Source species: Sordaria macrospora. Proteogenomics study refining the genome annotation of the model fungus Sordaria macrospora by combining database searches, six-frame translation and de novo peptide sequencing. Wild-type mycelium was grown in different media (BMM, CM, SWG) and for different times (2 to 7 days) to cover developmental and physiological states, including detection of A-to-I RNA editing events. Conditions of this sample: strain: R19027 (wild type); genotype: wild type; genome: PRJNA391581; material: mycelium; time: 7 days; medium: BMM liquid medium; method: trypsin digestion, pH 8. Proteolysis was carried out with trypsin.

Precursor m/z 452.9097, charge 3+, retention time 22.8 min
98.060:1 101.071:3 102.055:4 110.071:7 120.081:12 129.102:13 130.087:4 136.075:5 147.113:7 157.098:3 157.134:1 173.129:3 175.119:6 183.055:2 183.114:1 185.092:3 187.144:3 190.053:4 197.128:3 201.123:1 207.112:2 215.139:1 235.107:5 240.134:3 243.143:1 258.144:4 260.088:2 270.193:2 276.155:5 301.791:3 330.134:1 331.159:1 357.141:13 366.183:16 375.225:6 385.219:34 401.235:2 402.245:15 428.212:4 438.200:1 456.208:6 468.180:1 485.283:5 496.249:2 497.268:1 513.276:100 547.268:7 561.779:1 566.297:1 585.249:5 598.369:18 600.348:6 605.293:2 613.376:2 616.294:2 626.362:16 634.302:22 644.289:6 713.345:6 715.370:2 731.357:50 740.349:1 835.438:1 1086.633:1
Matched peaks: y1+ 147.113, y2+ 276.155, y3+ 375.225, y5+ 547.268, y6+ 634.302, y7+ 731.357, y7++ 366.183, b2+ 270.193, b3+ 385.219, b4+ 513.276, b5+ 626.362, y1-H2O+ 129.102, y1-NH3+ 130.087, y2-H2O+ 258.144, y6-H2O+ 616.294, y7-H2O+ 713.345, b4-NH3+ 496.249, a4+ 485.283, a5+ 598.369, int(PS-CO) 157.098, int(PS) 185.092, int(SGD) 260.088, int(PSGD) 357.141, int(PSGDV) 456.208, int(PSGDVE) 585.249, immonium Q 101.071, immonium E 102.055
Possible peptides:
1) RLDQLPSGDVEK (confidence 0.99)
PTMs: none
Elemental formula: C57H97N17O21
Theoretical neutral mass: 1355.7045 Da
Intensity explained: 75%
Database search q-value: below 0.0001
Neutral mass: 1355.707 Da